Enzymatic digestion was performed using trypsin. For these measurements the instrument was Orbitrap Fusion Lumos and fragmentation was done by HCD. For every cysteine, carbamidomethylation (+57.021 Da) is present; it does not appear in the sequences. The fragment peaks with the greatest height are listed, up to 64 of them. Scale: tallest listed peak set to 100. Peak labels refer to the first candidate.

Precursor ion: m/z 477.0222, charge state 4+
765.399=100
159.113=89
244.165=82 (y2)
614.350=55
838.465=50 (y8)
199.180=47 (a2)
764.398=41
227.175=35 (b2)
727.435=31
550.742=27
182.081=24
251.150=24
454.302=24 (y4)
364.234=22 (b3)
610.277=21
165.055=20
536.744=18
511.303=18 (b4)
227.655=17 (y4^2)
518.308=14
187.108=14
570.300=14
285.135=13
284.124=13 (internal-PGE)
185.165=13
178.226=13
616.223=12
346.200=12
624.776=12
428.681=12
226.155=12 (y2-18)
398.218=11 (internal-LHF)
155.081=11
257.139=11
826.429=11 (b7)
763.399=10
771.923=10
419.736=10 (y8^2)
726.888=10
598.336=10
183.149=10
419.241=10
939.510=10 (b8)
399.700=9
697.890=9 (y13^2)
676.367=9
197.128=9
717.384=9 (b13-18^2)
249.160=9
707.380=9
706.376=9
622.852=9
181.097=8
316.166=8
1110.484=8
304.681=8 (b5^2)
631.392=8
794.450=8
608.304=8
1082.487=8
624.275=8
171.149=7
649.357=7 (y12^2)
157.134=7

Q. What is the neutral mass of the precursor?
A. Applying (m/z − 1.00728) × 4 yields 1904.060 Da.

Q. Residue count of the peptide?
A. It has 17 residues.

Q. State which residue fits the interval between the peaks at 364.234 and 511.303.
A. The gap amounts to 147.069; the matching residue is phenylalanine (F) at residue mass 147.068.

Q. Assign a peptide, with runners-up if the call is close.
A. LLHFPM(ox)ALKPGETPLPK [fairly high, 95%]